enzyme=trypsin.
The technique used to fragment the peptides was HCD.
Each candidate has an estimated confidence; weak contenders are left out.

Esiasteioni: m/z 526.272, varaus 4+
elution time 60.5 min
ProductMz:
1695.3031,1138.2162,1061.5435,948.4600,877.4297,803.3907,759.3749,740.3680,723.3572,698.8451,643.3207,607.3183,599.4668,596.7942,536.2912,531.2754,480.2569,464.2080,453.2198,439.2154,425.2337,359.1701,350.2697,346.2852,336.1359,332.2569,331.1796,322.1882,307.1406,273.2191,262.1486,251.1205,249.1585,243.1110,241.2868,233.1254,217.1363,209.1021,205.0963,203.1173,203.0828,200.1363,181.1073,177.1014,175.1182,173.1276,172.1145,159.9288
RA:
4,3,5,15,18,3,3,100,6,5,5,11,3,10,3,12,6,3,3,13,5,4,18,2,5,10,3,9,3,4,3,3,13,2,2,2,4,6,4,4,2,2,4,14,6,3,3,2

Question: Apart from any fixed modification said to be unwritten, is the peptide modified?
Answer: No.

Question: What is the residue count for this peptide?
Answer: 18 residues in total.

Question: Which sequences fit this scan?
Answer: LYKMAVGFMLAHPYGFTR (confidence 99%)

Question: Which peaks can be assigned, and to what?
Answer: 175.1182 y(1), 480.2569 y(4), 643.3207 y(5), 740.3680 y(6), 877.4297 y(7), 439.2154 y(7)²⁺, 948.4600 y(8), 1061.5435 y(9), 531.2754 y(9)²⁺, 596.7942 y(10)²⁺, 698.8451 y(12)²⁺, 536.2912 b(4), 607.3183 b(5), 203.1173 y(3)-H2O²⁺, 723.3572 y(6)-NH3, 803.3907 b(14)-NH3²⁺, 249.1585 a(2), 177.1014 int. GF-CO, 181.1073 int. AH-CO, 203.0828 int. MA, 205.0963 int. GF, 209.1021 int. AH, 322.1882 int. LAH, 331.1796 int. KMA, 336.1359 int. GFM, 359.1701 int. MAVG

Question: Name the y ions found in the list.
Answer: y1, y4, y5, y6, y7, y8, y9, y10 and y12.

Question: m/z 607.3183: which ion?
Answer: m/z 607.3183: b(5), the first 5 residues (LYKMA), charge 1+.

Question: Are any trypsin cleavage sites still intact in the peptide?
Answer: Yes, 1: after K3.